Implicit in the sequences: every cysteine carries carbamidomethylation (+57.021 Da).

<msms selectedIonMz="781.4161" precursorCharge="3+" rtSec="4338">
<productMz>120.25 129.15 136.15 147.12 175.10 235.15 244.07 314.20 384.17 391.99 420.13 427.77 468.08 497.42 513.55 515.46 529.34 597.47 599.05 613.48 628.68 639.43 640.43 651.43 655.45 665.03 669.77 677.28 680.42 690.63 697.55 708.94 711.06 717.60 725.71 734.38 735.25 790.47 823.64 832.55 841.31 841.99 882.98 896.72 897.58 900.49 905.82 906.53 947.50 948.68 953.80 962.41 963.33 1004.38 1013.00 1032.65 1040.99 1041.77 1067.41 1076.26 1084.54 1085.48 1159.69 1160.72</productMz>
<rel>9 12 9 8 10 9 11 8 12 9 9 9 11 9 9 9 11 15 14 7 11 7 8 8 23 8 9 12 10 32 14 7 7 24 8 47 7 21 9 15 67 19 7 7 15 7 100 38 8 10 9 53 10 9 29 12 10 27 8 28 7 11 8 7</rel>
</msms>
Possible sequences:
#1 SSSGTIETLSAITRDDLVALHR (0.99)
Modifications: none; Calculated mass: 2341.2238 Da; Explained intensity: 42%; Bond coverage: 9 of 21; Precursor neutral mass: 2341.226 Da
Ion assignments:
m/z 147.12: a2+
m/z 175.10: y1+ or b2+
m/z 244.07: b3-H2O+
m/z 420.13: b5+
m/z 690.63: y12++
m/z 734.38: y13++
m/z 790.47: y14++
m/z 823.64: y7+
m/z 841.31: y15++
m/z 896.72: y16-H2O++
m/z 905.82: y16++
m/z 962.41: y17++
m/z 1013.00: y18++
m/z 1040.99: y19++

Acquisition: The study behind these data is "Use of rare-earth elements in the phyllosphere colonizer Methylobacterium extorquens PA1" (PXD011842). Sample origin: Methylorubrum extorquens PA1. Sample conditions: strain: PA1; material: bacterial cells. Digestion enzyme: trypsin. Instrument = Orbitrap Fusion; fragmentation = HCD. Expect fragment mass errors of up to 0.5 m/z.